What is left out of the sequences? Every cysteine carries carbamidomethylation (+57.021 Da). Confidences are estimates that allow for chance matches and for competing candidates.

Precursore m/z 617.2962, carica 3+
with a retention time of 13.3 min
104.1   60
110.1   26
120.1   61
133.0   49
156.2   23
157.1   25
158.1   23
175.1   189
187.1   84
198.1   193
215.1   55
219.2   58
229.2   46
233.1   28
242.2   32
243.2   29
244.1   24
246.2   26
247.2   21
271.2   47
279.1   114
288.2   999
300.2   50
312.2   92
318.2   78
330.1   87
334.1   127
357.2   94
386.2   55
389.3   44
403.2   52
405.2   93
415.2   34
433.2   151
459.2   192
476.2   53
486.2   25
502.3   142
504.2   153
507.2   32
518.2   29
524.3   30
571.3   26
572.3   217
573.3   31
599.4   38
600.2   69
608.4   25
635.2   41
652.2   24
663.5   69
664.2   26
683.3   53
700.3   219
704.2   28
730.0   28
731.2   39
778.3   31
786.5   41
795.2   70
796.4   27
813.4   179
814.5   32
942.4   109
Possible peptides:
1. M[+15.9949]MLDQCLELQLFHR, probability 60%
2. MM[+15.9949]LDQCLELQLFHR, probability 40%
Neutral mass: 1848.867 Da
Annotation (best match): 104.1 -> immonium M, 110.1 -> immonium H, 175.1 -> y(1), 279.1 -> b(2), 312.2 -> y(2), 459.2 -> y(3), 507.2 -> b(4), 572.3 -> y(4), 573.3 -> y(4) M+1, 608.4 -> y(9)^2, 635.2 -> b(5), 683.3 -> y(5)-NH3, 700.3 -> y(5), 786.5 -> y(12)^2, 795.2 -> b(6), 813.4 -> y(6), 814.5 -> y(6) M+1, 942.4 -> y(7)

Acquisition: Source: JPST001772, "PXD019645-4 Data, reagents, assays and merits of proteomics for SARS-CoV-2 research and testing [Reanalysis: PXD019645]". The proteins underwent trypsin digestion. The mass spectrometer was Orbitrap Fusion Lumos. Fragment m/z values are accurate only to about 0.5.